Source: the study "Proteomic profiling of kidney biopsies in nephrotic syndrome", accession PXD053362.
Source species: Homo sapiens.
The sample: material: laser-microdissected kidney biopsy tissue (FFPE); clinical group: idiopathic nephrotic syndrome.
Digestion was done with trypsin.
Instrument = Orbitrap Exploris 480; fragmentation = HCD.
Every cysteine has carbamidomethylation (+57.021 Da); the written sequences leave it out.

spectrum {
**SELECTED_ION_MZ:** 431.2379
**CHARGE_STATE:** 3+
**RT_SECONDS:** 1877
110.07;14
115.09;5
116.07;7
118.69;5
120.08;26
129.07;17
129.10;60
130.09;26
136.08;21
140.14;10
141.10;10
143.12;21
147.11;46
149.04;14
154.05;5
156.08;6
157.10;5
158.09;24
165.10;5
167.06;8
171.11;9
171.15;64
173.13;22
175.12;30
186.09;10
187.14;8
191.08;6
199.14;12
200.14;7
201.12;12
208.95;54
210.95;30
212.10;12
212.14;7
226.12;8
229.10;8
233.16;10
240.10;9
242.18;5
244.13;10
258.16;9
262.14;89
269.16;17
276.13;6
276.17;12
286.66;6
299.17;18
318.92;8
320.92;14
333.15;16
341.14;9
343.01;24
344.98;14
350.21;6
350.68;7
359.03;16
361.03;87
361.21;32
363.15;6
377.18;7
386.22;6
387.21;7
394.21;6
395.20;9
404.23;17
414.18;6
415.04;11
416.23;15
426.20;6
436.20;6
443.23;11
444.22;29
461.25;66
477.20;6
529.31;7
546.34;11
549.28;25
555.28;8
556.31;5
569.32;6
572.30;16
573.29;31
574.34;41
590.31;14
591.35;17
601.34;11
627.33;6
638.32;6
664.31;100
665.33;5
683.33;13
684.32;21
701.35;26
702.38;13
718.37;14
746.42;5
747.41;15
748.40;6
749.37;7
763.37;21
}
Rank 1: KFQGLQQTVDK
Confidence in the match: very high
Theoretical neutral mass: 1290.6932 Da
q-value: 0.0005
Organism: Homo sapiens
Neutral mass: 1290.692 Da
Assignments: 147.11 -> y1, 262.14 -> y2, 361.21 -> y3, 590.31 -> y5, 718.37 -> y6, 416.23 -> y7 2+, 276.17 -> b2, 404.23 -> b3, 461.25 -> b4, 574.34 -> b5, 129.10 -> y1-H2O, 130.09 -> y1-NH3, 244.13 -> y2-H2O, 572.30 -> y5-H2O, 286.66 -> y5-H2O 2+, 701.35 -> y6-NH3, 350.68 -> y6-H2O 2+, 258.16 -> b2-H2O, 386.22 -> b3-H2O, 387.21 -> b3-NH3, 443.23 -> b4-H2O, 444.22 -> b4-NH3, 546.34 -> a5, 299.17 -> int. QGL, 333.15 -> int. FQG, 120.08 -> Imm-F